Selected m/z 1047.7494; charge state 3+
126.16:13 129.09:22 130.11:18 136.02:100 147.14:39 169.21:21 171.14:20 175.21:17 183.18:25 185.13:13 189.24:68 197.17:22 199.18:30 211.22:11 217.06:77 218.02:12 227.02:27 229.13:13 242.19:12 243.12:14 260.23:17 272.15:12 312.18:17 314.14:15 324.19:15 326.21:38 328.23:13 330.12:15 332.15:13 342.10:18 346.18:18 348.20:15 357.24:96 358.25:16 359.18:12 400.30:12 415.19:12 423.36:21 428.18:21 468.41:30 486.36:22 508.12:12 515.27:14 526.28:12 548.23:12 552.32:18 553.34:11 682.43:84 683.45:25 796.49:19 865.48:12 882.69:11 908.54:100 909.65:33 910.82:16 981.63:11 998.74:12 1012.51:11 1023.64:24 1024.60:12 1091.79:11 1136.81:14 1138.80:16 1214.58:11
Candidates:
1. SEESDTDTS(ph)ERQDDS(ph)YIDPEPVEPLK, uncertain, 40%
2. SEESDTDT(ph)S(ph)ERQDDSYIDPEPVEPLK, outside chance, 10%
3. SEESDTDT(ph)SERQDDS(ph)YIDPEPVEPLK, outside chance, 5%
4. SEESDTDTSERQDDS(ph)Y(ph)IDPEPVEPLK, outside chance, 5%
Too few site-determining ions to place the modification firmly.
Precursor neutral mass: 3140.226 Da
Marked peaks (first sequence): 147.14 [y1+]; 260.23 [y2+]; 357.24 [y3+]; 486.36 [y4+]; 682.43 [y6+]; 908.54 [y8+]; 1023.64 [y9+]; 217.06 [b2+]; 346.18 [b3+]; 548.23 [b5+]; 129.09 [y1-H2O+]; 242.19 [y2-H2O+]; 199.18 [b2-H2O+]; 328.23 [b3-H2O+]; 415.19 [b4-H2O+]; 189.24 [a2+]; 865.48 [b8+ or y21+++]; 136.02 [imm Y]; 358.25 [y3+ isotope]; 683.45 [y6+ isotope]; 909.65 [y8+ isotope]; 1024.60 [y9+ isotope]

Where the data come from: Sampled organism(s): Mus musculus. Analysis was carried out on Orbitrap Fusion Lumos. Fragments were measured at unit resolution, so match them within 0.5 m/z.